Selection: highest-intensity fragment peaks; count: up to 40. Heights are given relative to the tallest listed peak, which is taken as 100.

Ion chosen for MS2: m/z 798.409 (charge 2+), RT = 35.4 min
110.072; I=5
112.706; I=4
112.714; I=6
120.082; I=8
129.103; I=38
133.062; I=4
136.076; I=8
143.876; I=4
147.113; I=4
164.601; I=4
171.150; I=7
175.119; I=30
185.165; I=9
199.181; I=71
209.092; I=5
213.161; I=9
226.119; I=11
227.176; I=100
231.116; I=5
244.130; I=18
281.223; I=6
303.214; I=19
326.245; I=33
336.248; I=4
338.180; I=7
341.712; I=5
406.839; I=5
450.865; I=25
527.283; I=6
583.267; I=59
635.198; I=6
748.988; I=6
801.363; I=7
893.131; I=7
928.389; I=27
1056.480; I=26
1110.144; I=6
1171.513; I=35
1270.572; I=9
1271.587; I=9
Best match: LLVVDKETDNMYR - 0.99
PTMs: none | Chemical formula: C69H114N18O23S | Cleavages seen: 8 of 12 | Residues the ladder does not order: E7-D9, N10-M11
Identified fragments: 175.119 -> y1+ +R; 338.180 -> y2+ +Y; 583.267 -> y4+ +NM; 928.389 -> y7+ +ETD; 1056.480 -> y8+ +K; 1171.513 -> y9+ +D; 1270.572 -> y10+ +V; 227.176 -> b2+ +LL; 326.245 -> b3+ +V; 199.181 -> a2+; 185.165 -> int(LV-CO); 213.161 -> int(LV); 244.130 -> int(DK); 136.076 -> imm. Y; 1271.587 -> y10+ M+1

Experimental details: organism=Homo sapiens. Fragmentation was carried out by HCD.